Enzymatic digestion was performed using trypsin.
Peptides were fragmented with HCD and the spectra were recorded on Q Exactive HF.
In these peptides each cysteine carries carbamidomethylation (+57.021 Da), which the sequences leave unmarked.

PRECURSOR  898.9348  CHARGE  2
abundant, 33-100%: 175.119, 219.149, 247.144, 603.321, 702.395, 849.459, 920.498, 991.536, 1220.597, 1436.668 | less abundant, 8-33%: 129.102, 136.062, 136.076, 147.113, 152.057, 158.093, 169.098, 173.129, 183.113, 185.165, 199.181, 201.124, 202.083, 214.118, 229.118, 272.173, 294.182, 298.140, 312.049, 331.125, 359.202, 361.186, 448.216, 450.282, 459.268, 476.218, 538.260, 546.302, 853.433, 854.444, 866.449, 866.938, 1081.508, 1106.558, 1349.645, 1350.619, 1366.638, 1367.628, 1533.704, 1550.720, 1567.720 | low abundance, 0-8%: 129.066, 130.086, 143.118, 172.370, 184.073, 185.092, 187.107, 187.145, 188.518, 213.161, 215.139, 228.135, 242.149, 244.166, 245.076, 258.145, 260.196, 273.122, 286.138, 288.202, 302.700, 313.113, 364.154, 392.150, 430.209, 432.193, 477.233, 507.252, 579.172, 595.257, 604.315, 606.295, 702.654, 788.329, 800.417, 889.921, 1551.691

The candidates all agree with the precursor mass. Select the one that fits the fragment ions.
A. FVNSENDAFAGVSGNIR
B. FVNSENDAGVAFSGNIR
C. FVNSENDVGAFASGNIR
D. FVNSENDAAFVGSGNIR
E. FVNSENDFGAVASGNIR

D: FVNSENDAAFVGSGNIR.

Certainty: 99%
Peak labels:
158.093	y(1)-NH3
175.119	y(1)
184.073	internal NS-H2O
202.083	internal NS
214.118	internal VN
219.149	a(2)
228.135	internal NI
247.144	b(2)
288.202	y(2)
313.113	internal NSE-H2O
331.125	internal NSE
361.186	b(3)
430.209	b(4)-H2O
448.216	b(4)
459.268	y(4)
546.302	y(5)
603.321	y(6)
702.395	y(7)
788.329	b(7)-H2O
849.459	y(8)
889.921	prec-H2O^2
920.498	y(9)
991.536	y(10)
1106.558	y(11)
1220.597	y(12)
1349.645	y(13)
1436.668	y(14)
1533.704	y(15)-NH3
1550.720	y(15)